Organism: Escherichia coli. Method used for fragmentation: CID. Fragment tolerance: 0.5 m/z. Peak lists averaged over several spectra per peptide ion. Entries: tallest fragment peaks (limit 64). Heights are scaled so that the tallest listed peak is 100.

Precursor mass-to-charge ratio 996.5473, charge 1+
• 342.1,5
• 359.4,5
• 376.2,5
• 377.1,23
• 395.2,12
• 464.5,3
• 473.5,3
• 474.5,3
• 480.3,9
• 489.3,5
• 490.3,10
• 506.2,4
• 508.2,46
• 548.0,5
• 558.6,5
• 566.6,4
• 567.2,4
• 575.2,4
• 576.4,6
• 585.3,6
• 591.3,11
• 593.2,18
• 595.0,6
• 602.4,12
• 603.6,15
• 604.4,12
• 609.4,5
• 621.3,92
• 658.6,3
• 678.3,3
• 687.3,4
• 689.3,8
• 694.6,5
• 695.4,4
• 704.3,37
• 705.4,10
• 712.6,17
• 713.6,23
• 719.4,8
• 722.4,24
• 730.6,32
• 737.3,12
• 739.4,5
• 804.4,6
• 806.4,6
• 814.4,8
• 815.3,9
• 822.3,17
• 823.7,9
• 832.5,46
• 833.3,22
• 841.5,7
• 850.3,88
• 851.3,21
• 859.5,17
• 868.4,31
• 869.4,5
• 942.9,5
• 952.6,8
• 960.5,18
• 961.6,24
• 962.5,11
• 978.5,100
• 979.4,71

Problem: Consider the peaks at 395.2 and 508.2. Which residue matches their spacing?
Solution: The distance between the peaks is 113.0, which fits the residue mass of leucine or isoleucine (L/I), 113.1.

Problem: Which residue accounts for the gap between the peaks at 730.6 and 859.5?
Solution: The step is 128.9; glutamate (E) has residue mass 129.0 and matches it.

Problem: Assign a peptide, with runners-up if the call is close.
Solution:
- HEQLITQK	99%

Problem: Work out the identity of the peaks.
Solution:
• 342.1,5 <?>
• 359.4,5 <?>
• 376.2,5 <?>
• 377.1,23 <?>
• 395.2,12 <b3>
• 464.5,3 <?>
• 473.5,3 <?>
• 474.5,3 <?>
• 480.3,9 <a4>
• 489.3,5 <?>
• 490.3,10 <b4-18>
• 506.2,4 <?>
• 508.2,46 <b4>
• 548.0,5 <?>
• 558.6,5 <?>
• 566.6,4 <?>
• 567.2,4 <?>
• 575.2,4 <?>
• 576.4,6 <?>
• 585.3,6 <?>
• 591.3,11 <?>
• 593.2,18 <?>
• 595.0,6 <?>
• 602.4,12 <y5>
• 603.6,15 <?>
• 604.4,12 <?>
• 609.4,5 <?>
• 621.3,92 <b5>
• 658.6,3 <?>
• 678.3,3 <?>
• 687.3,4 <?>
• 689.3,8 <?>
• 694.6,5 <?>
• 695.4,4 <?>
• 704.3,37 <b6-18>
• 705.4,10 <b6-18 M+1>
• 712.6,17 <?>
• 713.6,23 <?>
• 719.4,8 <?>
• 722.4,24 <b6>
• 730.6,32 <y6>
• 737.3,12 <?>
• 739.4,5 <?>
• 804.4,6 <?>
• 806.4,6 <?>
• 814.4,8 <?>
• 815.3,9 <?>
• 822.3,17 <?>
• 823.7,9 <?>
• 832.5,46 <b7-18>
• 833.3,22 <?>
• 841.5,7 <?>
• 850.3,88 <?>
• 851.3,21 <?>
• 859.5,17 <y7>
• 868.4,31 <?>
• 869.4,5 <?>
• 942.9,5 <?>
• 952.6,8 <?>
• 960.5,18 <?>
• 961.6,24 <?>
• 962.5,11 <?>
• 978.5,100 <parent-18>
• 979.4,71 <?>

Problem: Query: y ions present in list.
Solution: y5, y6 and y7.

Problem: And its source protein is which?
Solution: Bacterial non-heme ferritin (ftnA, P0A998), residues 93 to 100.

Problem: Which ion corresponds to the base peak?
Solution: m/z 978.5, ion parent-18, the whole peptide after loss of water.